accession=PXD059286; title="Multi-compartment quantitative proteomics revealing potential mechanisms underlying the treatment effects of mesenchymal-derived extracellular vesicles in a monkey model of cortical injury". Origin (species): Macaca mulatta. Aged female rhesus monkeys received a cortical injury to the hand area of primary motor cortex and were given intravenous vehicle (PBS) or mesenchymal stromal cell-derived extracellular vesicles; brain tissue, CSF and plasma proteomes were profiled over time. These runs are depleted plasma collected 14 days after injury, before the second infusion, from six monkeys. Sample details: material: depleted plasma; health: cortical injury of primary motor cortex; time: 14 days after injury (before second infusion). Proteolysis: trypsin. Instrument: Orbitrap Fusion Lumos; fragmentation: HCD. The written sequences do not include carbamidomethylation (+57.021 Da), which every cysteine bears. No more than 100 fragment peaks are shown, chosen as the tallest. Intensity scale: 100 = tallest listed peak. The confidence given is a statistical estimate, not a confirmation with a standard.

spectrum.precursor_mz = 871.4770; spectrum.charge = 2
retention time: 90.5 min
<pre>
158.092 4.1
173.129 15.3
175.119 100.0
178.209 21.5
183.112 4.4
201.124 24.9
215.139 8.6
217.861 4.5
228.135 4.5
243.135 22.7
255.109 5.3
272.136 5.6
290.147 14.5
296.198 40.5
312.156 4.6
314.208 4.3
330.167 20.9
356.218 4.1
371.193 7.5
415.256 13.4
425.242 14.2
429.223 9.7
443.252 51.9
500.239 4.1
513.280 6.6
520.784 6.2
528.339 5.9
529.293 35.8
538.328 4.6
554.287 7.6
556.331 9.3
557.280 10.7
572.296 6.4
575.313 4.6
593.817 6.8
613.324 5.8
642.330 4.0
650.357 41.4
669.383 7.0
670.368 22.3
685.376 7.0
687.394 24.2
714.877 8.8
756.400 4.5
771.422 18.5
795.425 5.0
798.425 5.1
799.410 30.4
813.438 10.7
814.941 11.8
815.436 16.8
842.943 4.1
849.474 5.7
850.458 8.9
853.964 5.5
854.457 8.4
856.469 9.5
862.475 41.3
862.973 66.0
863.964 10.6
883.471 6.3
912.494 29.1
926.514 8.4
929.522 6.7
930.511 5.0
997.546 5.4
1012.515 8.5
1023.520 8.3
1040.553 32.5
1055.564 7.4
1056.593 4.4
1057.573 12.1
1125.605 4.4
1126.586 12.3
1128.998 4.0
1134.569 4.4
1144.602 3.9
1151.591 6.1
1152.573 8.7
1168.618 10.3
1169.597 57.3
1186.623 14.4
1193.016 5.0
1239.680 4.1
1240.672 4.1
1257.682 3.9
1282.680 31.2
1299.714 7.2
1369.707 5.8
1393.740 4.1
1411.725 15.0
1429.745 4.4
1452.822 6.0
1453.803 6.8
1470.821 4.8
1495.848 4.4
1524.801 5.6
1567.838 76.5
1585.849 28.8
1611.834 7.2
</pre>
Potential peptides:
#1 LSLEIEQLELQRDR (99%)
Monoisotopic mass: 1740.9370 Da
Matched intensity: 80%
Measured neutral mass: 1740.939 Da
Peak identities:
ion	m/z
y1	175.119
b13	1567.838
parent-17^2	862.973
y9-17	1169.597
b4	443.252
y10^2	650.357
parent-18^2	862.475
b3-18	296.198
y8^2	529.293
y8-17	1040.553
y10-17	1282.680
y6-17	799.410
y7-17	912.494
b2	201.124
y5	687.394
int LE	243.135
y5-17	670.368
int SLE	330.167
y12^2	771.422
y13^2 M+1	815.436
a2	173.129
y11-17	1411.725
y2	290.147
y9	1186.623
b4-18	425.242
a4	415.256
y8	1057.573
y13^2	814.941
b7	813.438
y4-17	557.280
y9-18	1168.618
y3-17	429.223
b5	556.331
y11^2	714.877
int LE-28	215.139
b8	926.514
int IEQ	371.193
b9	1055.564
y10	1299.714
y13-17	1611.834
y5-18	669.383
b6	685.376
y9^2	593.817
y7	929.522
int LQRD	513.280
y8-17^2	520.784
b12	1452.822
a5	528.339
y2-18	272.136
y12-17	1524.801
y6-18	798.425
b7-18	795.425
int SLE-18	312.156
b5-18	538.328
b2-18	183.112
b3	314.208
y1-17	158.092
int LEI	356.218
int EIEQ	500.239